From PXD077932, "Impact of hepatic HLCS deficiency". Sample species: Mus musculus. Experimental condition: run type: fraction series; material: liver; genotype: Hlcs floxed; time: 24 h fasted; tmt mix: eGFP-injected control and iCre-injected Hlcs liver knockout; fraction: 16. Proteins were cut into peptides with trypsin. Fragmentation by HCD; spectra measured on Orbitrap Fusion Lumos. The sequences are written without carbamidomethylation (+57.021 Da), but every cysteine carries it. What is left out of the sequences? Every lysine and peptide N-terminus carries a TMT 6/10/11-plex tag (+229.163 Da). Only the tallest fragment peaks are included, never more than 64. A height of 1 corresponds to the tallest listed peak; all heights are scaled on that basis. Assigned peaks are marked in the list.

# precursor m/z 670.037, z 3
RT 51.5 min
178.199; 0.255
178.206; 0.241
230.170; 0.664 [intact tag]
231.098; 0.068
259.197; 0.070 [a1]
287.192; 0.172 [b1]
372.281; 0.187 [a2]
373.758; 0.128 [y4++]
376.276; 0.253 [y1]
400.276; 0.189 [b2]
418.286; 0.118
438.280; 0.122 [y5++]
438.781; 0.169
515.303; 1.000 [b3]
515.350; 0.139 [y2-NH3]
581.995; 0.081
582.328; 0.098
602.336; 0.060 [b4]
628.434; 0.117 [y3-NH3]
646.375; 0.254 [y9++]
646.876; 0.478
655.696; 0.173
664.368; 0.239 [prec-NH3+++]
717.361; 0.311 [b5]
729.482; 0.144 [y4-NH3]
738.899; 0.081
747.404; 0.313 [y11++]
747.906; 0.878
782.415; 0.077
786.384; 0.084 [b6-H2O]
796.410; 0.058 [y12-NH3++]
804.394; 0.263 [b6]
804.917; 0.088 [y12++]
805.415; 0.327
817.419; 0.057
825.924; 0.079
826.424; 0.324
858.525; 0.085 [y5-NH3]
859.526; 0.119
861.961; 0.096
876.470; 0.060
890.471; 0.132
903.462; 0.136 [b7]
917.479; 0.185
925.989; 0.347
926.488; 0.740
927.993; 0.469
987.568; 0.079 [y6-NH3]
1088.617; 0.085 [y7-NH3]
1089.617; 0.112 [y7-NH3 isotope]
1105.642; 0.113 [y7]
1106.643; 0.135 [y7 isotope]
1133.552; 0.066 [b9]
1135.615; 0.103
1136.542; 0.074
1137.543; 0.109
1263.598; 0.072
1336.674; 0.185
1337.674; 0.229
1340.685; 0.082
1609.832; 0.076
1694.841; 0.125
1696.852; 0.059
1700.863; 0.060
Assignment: GLN[Deamidated]SDSVTEETLRK, almost certain, 99%
Modified residues: deamidation on N3
Chemical formula: C79[13C]8H148N20[15N]2O31
Residues whose order the peaks leave open: T8-E9, T11-R13